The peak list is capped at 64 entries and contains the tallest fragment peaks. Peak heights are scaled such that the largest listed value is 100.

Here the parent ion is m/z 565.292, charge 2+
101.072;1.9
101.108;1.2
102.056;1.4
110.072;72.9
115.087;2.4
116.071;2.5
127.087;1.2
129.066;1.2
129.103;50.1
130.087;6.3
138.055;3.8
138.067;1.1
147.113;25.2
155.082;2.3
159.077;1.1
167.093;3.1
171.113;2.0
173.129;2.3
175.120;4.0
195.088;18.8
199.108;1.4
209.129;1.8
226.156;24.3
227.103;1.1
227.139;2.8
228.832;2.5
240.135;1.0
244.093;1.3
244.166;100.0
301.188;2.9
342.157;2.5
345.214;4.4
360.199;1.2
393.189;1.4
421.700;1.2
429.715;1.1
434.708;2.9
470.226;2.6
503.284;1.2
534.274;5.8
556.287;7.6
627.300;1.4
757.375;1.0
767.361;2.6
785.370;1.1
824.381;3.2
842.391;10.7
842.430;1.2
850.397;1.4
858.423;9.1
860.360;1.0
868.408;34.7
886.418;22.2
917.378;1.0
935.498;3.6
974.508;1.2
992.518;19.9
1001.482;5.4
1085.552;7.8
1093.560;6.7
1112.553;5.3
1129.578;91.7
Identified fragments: 101.108 K immonium, 102.056 E immonium, 110.072 H immonium, 129.103 y1-H2O, 130.087 y1-NH3, 147.113 y1, 159.077 internal GT, 167.093 a2, 171.113 internal TP-CO, 195.088 b2, 199.108 internal TP, 226.156 y2-H2O, 227.139 y2-NH3, 244.166 y2, 342.157 b3, 345.214 y3, 393.189 b7++, 434.708 b8-H2O++, 503.284 y5, 556.287 p-H2O++, 627.300 b5, 757.375 a7, 767.361 b7-H2O, 785.370 b7, 858.423 a8, 868.408 b8-H2O, 886.418 b8, 935.498 y8, 974.508 y9-H2O, 992.518 y9, 1129.578 p
Leading candidate: HGFREGTTPK - 0.99
Mods: none
Backbone bonds with an ion: 7 of 9
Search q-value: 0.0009
Neutral mass: 1128.569 Da

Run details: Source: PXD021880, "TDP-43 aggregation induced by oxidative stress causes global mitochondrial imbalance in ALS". The biological source of the sample is Mus musculus. The protease here was trypsin. For these measurements the instrument was Q Exactive HF. Note that fragments of known charge are reported as if singly charged.